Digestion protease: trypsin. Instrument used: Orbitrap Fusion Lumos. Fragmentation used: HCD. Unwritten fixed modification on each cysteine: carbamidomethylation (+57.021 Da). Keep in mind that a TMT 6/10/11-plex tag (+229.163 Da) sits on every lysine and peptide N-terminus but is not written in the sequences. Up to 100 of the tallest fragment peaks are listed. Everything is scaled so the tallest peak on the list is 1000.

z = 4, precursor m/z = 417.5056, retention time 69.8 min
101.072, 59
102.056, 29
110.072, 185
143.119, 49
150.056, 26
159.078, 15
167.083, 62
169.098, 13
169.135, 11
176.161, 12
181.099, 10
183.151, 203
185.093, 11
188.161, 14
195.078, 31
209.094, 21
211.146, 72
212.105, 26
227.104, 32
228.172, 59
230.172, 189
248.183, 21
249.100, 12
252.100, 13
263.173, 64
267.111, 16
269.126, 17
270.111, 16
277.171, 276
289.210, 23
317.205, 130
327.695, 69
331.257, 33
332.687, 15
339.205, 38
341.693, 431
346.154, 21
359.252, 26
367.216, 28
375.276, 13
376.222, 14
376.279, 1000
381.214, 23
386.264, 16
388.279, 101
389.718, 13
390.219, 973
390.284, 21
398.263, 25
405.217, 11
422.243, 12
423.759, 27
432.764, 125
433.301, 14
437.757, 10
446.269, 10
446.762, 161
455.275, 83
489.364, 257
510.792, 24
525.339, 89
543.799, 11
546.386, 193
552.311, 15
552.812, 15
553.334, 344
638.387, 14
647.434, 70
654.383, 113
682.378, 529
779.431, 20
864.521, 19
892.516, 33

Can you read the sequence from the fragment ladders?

Precursor record: m/z 417.5056 | charge 4+ | neutral mass 1665.993 Da.

For the y series, read from the C-terminus and start from water plus a proton (19.018):
y1 376.279: +357.261 = K(+229.16)
y2 489.364: +113.085 = L/I
y3 546.386: +57.022 = G
y4 647.434: +101.048 = T
Gap between the last y ion and the whole peptide (MH+): 1019.57 = unidentified residues

The b ions, taken from the N-terminus, build up from a proton (1.007):
b1 317.205: +316.198 = S with the terminal +229.16
b3 553.334: +236.129 = a gap that could be H + V
b4 682.378: +129.044 = E
b5 779.431: +97.053 = P
b6 892.516: +113.085 = L/I

b 892.516 plus y 647.434 differs from the neutral mass plus two protons by 128.06 = Q

Partial sequence: S<gap 236.129>EPLQTGLK. Any L could be I.

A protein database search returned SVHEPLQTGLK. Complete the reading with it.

VH accounts for the 236.129 gap (calc. 236.127).
Calculated mass 1665.982 Da; observed 1665.993 Da.

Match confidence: 0.99
Fragment matches: {"Imm-Q": 101.07, "Imm-E": 102.06, "Imm-H": 110.07, "int. TG": 159.08, "int. PL-CO": 183.15, "int. EP-H2O": 209.09, "int. PL": 211.15, "int. EP": 227.10, "intact tag": 230.17, "int. HE-H2O": 249.10, "int. HE": 267.11, "b3²⁺": 277.17, "a1": 289.21, "b1": 317.21, "b4-H2O²⁺": 332.69, "int. PLQ": 339.21, "b4²⁺": 341.69, "y1-NH3": 359.25, "y1": 376.28, "b5-H2O²⁺": 381.21, "a2": 388.28, "b5²⁺": 390.22, "b2-H2O": 398.26, "b6-H2O²⁺": 437.76, "b6²⁺": 446.76, "y2": 489.36, "b7²⁺": 510.79, "a3": 525.34, "y3": 546.39, "b8-H2O²⁺": 552.31, "b8-H2O²⁺ iso1": 552.81, "b3": 553.33, "y4": 647.43, "a4": 654.38, "b4": 682.38, "b5": 779.43, "a6": 864.52, "b6": 892.52}